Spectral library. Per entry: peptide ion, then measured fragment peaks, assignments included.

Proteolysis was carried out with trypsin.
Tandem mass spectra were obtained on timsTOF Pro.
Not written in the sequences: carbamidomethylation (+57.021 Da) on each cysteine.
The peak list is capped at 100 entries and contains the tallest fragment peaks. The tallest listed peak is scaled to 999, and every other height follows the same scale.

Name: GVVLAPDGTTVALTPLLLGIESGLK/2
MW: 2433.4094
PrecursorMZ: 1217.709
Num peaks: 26
341.2166 11
369.2452 13 b4
412.2899 22 a5
440.2833 101 b5
533.2897 16 y5
703.3918 34 y7
810.4303 28 b9
816.4824 14 y8
893.4651 10 b10-H2O
911.4808 22 b10
929.5638 16 y9
992.5396 15 b11-H2O
1010.5464 34 b11
1081.5781 21 b12
1139.7009 49 y11
1194.6698 32 b13
1220.0974 44
1240.7482 33 y12
1295.7173 25 b14
1353.8345 12 y13
1424.8665 22 y14
1995.1252 158 y20
2066.1606 78 y21
2179.2471 41 y22
2416.3960 46
2434.4060 999 precursor
Confidence: near certain